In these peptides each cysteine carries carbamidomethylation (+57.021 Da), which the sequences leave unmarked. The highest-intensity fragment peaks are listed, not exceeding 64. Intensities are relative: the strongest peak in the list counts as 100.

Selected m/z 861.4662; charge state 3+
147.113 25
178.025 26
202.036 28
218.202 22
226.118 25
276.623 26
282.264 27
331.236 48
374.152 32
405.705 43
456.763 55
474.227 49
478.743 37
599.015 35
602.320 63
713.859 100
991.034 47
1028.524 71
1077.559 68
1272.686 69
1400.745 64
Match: SRTEKPQLLEEDGFFYLVVALK (0.90)
Calculated mass: 2581.3792 Da
Precursor error: -0.9 ppm
Share of listed intensity explained: 48%
Observed mass: 2581.377 Da
Order not fixed by the main ion series: S1-E4, P6-E10, E11-D12, G13-V19, A20-L21
Fragment matches:
* 147.113 = y1
* 331.236 = y3
* 1400.745 = y12
* 991.034 = y17++
* 474.227 = b4
* 602.320 = b5
* 713.859 = b12++
* 405.705 = b7-NH3++
* 226.118 = internal PQ

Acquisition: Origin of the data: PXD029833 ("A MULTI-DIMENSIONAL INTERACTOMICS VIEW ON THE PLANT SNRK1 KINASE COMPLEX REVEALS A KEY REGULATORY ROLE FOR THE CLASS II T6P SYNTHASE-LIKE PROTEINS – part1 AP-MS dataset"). The sample under study is from Arabidopsis thaliana. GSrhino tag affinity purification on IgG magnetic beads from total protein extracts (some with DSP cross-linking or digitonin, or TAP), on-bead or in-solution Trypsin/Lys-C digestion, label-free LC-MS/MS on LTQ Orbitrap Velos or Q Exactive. The digesting enzyme was trypsin.